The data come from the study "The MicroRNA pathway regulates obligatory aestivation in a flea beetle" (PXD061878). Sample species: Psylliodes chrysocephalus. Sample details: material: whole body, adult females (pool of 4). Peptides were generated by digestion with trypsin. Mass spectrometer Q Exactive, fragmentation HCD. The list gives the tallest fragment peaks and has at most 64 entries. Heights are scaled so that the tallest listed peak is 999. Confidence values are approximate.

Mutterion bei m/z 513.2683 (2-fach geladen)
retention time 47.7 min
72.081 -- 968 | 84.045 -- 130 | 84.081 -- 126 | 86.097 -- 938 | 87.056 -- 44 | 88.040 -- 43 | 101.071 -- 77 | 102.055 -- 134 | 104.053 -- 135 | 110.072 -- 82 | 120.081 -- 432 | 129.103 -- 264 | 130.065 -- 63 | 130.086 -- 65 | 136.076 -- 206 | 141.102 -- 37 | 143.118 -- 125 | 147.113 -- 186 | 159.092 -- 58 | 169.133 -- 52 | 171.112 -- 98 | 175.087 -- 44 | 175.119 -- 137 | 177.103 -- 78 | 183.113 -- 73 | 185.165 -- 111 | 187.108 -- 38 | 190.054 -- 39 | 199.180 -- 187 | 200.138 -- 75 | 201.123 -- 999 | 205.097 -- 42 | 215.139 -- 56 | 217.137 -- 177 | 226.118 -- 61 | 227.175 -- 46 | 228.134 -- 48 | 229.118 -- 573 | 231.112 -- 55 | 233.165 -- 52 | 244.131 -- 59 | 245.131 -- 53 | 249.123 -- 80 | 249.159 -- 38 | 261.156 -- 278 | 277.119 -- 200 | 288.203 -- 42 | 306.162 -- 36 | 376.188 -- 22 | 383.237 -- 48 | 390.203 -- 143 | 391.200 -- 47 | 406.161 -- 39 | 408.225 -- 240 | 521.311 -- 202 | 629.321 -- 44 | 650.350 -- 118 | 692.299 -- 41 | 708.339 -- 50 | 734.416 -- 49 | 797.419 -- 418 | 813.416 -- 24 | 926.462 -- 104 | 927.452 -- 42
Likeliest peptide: VEFEIFNK (0.99)
Precursor mass error: -0.9 ppm; Matched intensity: 71%; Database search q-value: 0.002; Protein match: Thaumatin-like protein (PSYICH_LOCUS2638, A0A9P0CM51); Position in protein: 17-24; Species: Psylliodes chrysocephalus; Neutral mass: 1024.522 Da; Cleavage: one end was not made by the enzyme; Residues the ladder does not order: none
Peak annotations:
ion	m/z
a2	201.123
imm(V)	72.081
imm(L/I)	86.097
b2	229.118
imm(F)	120.081
y6	797.419
y2	261.156
y1-18	129.103
y3	408.225
y4	521.311
internal EF	277.119
y1	147.113
internal FEI	390.203
imm(E)	102.055
imm(E-18)	84.045
imm(K-17)	84.081
y5	650.350
y7	926.462
internal EF-28	249.123
y1-17	130.086
y2-17	244.131
y3-17	391.200
imm(N)	87.056
internal EFE	406.161
b3	376.188